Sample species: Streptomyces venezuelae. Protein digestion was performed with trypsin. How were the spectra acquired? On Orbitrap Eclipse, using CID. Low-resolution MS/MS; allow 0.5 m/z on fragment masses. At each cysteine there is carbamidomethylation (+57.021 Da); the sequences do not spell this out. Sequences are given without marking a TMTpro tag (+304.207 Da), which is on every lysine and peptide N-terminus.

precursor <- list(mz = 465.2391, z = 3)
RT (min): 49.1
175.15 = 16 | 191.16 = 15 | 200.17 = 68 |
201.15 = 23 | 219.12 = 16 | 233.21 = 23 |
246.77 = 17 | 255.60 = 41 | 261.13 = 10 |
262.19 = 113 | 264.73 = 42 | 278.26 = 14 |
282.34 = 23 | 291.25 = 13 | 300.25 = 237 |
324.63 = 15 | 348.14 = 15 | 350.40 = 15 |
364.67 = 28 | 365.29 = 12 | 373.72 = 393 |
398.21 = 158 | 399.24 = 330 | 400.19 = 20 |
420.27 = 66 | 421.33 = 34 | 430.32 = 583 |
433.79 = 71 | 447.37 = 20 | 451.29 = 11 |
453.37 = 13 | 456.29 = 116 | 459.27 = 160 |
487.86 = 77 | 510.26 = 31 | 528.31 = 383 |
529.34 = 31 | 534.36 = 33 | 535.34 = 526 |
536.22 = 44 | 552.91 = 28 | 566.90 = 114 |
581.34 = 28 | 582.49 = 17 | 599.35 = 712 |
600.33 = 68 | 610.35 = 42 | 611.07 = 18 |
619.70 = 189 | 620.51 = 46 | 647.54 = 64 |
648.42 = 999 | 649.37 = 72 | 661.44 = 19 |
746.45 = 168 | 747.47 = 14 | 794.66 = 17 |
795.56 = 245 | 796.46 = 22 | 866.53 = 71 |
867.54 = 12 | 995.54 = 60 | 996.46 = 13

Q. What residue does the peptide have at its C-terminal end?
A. It is arginine (R).

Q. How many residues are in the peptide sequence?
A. Peptide length = 9 residues.

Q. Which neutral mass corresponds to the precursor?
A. Computed: 1392.695 Da. Method: (m/z − 1.00728) × 3.

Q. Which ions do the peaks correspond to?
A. 262.19 -> y2 +SR | 399.24 -> y3 +H | 200.17 -> y3^2 | 528.31 -> y4 +E | 264.73 -> y4^2 | 599.35 -> y5 +A | 300.25 -> y5^2 | 746.45 -> y6 +F | 373.72 -> y6^2 | 430.32 -> y7^2 +L | 487.86 -> y8^2 +D | 420.27 -> b1 +D | 535.34 -> b2 +D | 648.42 -> b3 +L | 795.56 -> b4 +F | 398.21 -> b4^2 | 866.53 -> b5 +A | 433.79 -> b5^2 | 995.54 -> b6 +E | 566.90 -> b7^2 +H | 610.35 -> b8^2 +S | 510.26 -> y4-18 | 581.34 -> y5-18 | 459.27 -> p-18^3 | 400.19 -> y3 13C | 529.34 -> y4 13C | 536.22 -> b2 13C | 600.33 -> y5 13C | 649.37 -> b3 13C | 747.47 -> y6 13C | 796.46 -> b4 13C | 867.54 -> b5 13C | 996.46 -> b6 13C

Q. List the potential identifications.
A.
  DDLFAEHSR (99%)

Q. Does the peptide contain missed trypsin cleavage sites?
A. No.